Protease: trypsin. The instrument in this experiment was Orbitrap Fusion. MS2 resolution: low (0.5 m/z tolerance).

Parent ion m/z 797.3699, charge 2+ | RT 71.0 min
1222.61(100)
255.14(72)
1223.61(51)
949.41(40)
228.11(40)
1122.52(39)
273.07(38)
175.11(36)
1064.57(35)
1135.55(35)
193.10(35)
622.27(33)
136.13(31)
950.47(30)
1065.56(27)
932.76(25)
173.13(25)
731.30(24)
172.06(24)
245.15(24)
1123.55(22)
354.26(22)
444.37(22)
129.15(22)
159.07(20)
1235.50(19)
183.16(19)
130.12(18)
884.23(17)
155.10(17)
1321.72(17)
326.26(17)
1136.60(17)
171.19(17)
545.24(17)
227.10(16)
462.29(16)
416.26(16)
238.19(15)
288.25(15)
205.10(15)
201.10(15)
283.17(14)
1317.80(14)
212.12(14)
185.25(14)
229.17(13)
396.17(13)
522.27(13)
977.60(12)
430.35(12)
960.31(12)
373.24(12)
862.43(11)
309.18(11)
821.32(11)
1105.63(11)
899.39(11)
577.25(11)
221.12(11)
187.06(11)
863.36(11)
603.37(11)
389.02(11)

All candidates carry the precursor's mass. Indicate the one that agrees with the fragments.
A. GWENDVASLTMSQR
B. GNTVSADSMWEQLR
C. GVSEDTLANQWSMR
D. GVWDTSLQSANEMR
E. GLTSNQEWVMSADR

Candidate B, GNTVSADSMWEQLR. Matched b and y ions: 3 for A, 14 for B, 3 for C, 2 for D and 3 for E.

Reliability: 99%
Identified fragments: {"155.10": "b2-NH3+", "159.07": "immonium W", "172.06": "b2+", "175.11": "y1+", "245.15": "a3+", "255.14": "b3-H2O+", "273.07": "b3+", "288.25": "y2+", "354.26": "b4-H2O+", "416.26": "y3+", "545.24": "y4+", "731.30": "y5+", "862.43": "y6+", "949.41": "y7+", "950.47": "y7+ iso1", "1064.57": "y8+", "1065.56": "y8+ iso1", "1135.55": "y9+", "1136.60": "y9+ iso1", "1222.61": "y10+", "1223.61": "y10+ iso1", "1321.72": "y11+"}